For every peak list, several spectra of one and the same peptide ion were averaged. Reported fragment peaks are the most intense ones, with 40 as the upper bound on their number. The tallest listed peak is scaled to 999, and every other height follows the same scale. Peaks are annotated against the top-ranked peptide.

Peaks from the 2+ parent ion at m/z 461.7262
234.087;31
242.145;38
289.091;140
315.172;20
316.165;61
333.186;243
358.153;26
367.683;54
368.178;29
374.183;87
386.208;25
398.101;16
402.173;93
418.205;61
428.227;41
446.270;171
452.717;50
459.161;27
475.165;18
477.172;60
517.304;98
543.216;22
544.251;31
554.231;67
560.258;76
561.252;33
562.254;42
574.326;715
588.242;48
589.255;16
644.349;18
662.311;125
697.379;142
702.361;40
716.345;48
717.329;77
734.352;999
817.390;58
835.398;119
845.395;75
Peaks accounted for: 333.186 = y2, 446.270 = y3, 517.304 = y4, 574.326 = y5, 734.352 = y6, 367.683 = y6^2+, 835.398 = y7, 418.205 = y7^2+, 477.172 = b5, 315.172 = y2-H2O, 316.165 = y2-NH3, 717.329 = y6-NH3, 817.390 = y7-H2O, 459.161 = b5-H2O, 452.717 = parent-H2O^2+, 242.145 = int GAL, 289.091 = int C[+57.0215]GA, 402.173 = int C[+57.0215]GAL, 428.227 = int GALW, 368.178 = y6^2+ M+1
Interpretation: STC[+57.0215]GALWK [very strong, 99%]
Modified residues: carbamidomethylation on C3
Share of listed intensity explained: 76%
Backbone bonds with an ion: 6 of 7
Order not fixed by the main ion series: W7-K8

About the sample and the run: This one is from Zea mays. Precursors were fragmented using CID.